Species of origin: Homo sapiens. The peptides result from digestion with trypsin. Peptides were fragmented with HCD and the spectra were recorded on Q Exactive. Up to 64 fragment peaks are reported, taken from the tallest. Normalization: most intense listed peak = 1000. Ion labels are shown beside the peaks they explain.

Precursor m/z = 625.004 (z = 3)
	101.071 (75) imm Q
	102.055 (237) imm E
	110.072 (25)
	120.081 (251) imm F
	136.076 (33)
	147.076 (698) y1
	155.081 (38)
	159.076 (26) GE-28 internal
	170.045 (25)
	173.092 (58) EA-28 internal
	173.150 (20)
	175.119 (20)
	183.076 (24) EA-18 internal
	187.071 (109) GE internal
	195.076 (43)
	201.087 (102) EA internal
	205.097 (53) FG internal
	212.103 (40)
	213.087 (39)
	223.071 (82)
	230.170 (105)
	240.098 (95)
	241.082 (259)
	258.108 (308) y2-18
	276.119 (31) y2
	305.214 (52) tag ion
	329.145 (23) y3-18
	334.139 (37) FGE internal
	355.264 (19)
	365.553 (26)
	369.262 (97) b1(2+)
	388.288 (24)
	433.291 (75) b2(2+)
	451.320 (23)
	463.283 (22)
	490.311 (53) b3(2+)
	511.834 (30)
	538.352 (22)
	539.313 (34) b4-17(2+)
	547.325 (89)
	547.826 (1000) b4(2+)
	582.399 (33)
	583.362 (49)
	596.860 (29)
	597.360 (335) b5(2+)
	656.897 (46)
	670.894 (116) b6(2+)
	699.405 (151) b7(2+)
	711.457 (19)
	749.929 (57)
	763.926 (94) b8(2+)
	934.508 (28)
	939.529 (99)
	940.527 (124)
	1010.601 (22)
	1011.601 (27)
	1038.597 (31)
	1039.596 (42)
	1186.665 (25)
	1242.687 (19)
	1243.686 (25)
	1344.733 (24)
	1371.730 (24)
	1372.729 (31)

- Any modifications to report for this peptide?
  The answer is yes: a TMTpro tag on the N-terminus and a TMTpro tag on K1.

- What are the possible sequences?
  (tmtpro)-K(tmtpro)QNDVFGEAEQ (99%)

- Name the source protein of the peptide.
  Rab GDP dissociation inhibitor alpha (GDI1, P31150), residues 437 to 447.